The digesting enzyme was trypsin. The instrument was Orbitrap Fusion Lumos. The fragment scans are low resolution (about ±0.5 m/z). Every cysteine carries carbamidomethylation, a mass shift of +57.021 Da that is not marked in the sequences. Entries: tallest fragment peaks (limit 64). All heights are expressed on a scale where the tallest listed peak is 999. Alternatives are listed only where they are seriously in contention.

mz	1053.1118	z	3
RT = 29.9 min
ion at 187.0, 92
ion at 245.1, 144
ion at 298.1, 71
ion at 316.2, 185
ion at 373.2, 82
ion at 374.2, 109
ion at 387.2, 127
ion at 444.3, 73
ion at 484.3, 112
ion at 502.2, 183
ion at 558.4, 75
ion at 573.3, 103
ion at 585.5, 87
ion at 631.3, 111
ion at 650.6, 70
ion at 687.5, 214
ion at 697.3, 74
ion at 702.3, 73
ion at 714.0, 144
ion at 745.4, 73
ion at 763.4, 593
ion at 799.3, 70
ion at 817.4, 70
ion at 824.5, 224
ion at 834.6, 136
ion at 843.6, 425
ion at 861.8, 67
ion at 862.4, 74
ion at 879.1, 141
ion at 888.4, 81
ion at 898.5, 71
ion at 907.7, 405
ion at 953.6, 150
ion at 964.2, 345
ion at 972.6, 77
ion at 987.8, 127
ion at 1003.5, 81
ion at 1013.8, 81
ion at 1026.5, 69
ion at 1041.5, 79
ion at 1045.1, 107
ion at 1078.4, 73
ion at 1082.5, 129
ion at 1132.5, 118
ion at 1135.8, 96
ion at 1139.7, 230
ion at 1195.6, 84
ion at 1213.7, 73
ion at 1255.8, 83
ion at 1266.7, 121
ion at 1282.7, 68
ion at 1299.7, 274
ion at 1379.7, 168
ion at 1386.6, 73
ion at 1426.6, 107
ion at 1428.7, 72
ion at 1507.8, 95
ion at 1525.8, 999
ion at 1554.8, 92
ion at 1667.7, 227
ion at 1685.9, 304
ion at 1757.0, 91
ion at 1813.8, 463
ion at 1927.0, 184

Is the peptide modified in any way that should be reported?
Modifications to report: none.

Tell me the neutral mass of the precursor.
Subtract 1.00728 from the m/z and multiply the result by 3: 3156.314 Da.

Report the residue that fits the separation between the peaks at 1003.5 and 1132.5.
Gap 129.0: glutamate (E), residue mass 129.0.

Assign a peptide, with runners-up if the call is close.
ADEADEQEDEVIGACPECGEEHGGELAIK
Reliability: high

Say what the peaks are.
y14 (1525.8) | y14^2 (763.4) | y17 (1813.8) | y15^2 (843.6) | y17^2 (907.7) | y18^2 (964.2) | y15 (1685.9) | y12 (1299.7) | y11 (1139.7) | y15-H2O (1667.7) | y8 (824.5) | y7 (687.5) | b3 (316.2) | y18 (1927.0) | b5 (502.2) | y9 (953.6) | y16^2 (879.1) | y15-H2O^2 (834.6) | y10 (1082.5) | b4 (387.2) | b10 (1132.5) | b5-H2O (484.3) | b6 (631.3) | y5 (573.3) | y21^2 (1135.8) | y14-H2O (1507.8) | b2 (187.0) | b8 (888.4) | b9 (1003.5) | y19^2 (1013.8) | y4 (444.3) | y20^2 (1078.4) | y13 (1428.7) | y17-H2O^2 (898.5) | b3-H2O (298.1) | y12^2 (650.6) | y12-NH3 (1282.7)

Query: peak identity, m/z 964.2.
m/z 964.2 is identified as y18^2, representing the last 18 residues (IGACPECGEEHGGELAIK), charge 2+.

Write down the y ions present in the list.
y4, y5, y7, y8, y9, y10, y11, y12, y13, y14, y15, y16, y17, y18, y19, y20 and y21.

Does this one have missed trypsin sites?
No.

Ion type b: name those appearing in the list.
b2, b3, b4, b5, b6, b8, b9 and b10.